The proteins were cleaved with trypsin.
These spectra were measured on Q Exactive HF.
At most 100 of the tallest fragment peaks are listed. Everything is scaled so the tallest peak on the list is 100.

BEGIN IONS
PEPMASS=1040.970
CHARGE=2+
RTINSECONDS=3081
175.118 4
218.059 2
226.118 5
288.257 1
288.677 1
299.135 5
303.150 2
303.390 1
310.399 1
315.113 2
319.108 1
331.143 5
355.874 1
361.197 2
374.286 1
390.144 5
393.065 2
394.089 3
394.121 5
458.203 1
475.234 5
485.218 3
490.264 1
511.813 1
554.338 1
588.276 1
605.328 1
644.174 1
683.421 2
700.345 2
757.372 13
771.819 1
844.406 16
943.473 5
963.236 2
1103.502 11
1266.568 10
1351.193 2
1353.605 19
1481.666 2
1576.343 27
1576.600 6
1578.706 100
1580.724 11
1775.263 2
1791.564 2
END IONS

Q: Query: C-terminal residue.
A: R (arginine).

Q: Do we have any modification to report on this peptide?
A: Yes. Mods: carbamidomethylation on C3 and carbamidomethylation on C10.

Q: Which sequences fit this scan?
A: ATC[+57.0215]GLPQSYC[+57.0215]VSGPNQWR
Est. probability: 99%

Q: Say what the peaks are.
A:
y1 175.118
y2 361.197
y5 700.345
y6 757.372
y7 844.406
y8 943.473
y9 1103.502
y10 1266.568
y11 1353.605
y12 1481.666
y13 1578.706
b4 390.144
b3-H2O 315.113
b5-H2O 485.218
internal C[+57.0215]G 218.059
internal PQ 226.118
internal TC[+57.0215]G 319.108
internal C[+57.0215]GL 331.143

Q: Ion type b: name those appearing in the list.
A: b4.

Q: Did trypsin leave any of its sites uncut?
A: No site was missed.